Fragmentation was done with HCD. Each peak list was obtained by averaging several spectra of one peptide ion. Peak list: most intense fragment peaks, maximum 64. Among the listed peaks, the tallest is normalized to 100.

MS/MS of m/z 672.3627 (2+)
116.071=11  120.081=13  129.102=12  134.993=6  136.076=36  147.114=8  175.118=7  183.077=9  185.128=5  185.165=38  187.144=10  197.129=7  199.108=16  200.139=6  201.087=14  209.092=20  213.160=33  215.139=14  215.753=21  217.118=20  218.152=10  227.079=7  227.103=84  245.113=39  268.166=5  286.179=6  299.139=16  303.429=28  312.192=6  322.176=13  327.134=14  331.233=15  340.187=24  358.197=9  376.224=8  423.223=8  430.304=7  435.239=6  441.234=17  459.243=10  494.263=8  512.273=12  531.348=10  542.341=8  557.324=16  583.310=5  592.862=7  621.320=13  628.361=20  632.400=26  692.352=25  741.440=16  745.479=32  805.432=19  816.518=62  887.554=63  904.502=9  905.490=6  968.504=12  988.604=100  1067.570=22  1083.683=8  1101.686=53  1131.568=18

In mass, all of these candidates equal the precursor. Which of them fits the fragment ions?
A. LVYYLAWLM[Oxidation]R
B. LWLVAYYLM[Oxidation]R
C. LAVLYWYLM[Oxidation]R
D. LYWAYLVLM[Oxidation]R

The answer is A. Matched b and y fragment ions: 9 for A, 2 for B, 3 for C and 4 for D.

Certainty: 0.99
Assigned peaks: 175.118 [y(1)+]; 435.239 [y(3)+]; 621.320 [y(4)+]; 692.352 [y(5)+]; 805.432 [y(6)+]; 968.504 [y(7)+]; 1131.568 [y(8)+]; 213.160 [b(2)+]; 376.224 [b(3)+]; 557.324 [y(4)-CH4SO+]; 628.361 [y(5)-CH4SO+]; 741.440 [y(6)-CH4SO+]; 904.502 [y(7)-CH4SO+]; 1067.570 [y(8)-CH4SO+]; 185.165 [a(2)+]; 136.076 [imm. Y]